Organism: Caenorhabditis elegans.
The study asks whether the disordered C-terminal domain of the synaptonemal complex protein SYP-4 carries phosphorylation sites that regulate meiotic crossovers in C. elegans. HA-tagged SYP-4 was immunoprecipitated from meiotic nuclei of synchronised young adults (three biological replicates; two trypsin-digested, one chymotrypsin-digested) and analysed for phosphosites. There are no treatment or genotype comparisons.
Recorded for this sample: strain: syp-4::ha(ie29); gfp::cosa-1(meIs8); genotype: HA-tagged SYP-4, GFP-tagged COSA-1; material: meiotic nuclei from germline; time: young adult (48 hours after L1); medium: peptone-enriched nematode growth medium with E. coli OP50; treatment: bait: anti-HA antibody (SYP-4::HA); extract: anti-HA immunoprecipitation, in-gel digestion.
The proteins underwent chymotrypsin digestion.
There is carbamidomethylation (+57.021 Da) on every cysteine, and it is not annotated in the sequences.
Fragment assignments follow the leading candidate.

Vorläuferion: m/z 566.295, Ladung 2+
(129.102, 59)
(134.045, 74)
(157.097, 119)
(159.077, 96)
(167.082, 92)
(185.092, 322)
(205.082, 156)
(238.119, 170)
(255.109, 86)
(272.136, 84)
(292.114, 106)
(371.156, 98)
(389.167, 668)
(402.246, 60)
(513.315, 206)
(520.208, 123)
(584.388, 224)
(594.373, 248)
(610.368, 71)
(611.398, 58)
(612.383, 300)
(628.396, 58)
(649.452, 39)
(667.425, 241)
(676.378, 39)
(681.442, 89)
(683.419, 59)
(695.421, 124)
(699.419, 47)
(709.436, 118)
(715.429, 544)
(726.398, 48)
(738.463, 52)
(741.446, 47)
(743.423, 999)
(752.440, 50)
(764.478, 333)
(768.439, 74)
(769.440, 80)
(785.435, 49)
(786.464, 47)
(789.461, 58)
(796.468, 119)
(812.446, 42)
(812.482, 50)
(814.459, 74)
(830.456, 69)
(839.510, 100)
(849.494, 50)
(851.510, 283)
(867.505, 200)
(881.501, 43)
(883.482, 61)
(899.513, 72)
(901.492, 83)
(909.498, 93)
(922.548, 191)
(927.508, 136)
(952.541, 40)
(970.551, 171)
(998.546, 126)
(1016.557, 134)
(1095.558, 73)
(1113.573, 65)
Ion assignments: b6 = 743.423 | y4 = 389.167 | a6 = 715.429 | internal PS = 185.092 | b5 = 612.383 | b5-H2O = 594.373 | a5 = 584.388 | b4 = 513.315 | a9 = 970.551 | y2 = 205.082 | b8 = 927.508 | y9 = 1016.557 | b9 = 998.546 | y5 = 520.208 | internal PS-CO = 157.097 | y3 = 292.114 | y4-H2O = 371.156 | internal SA = 159.077 | b8-H2O = 909.498 | internal PS-H2O = 167.082 | b2-NH3 = 255.109 | b2 = 272.136 | y1 = 134.045 | a8 = 899.513 | b6-NH3 = 726.398
ID: DRLKVMPSAD, very strong
Modifications: none
Explained intensity: 60%
Cleavages seen: 8 of 9
From protein: Acetyl-CoA hydrolase (acer-1, Q18599)
Protein positions: 462-471
Taxon: Caenorhabditis elegans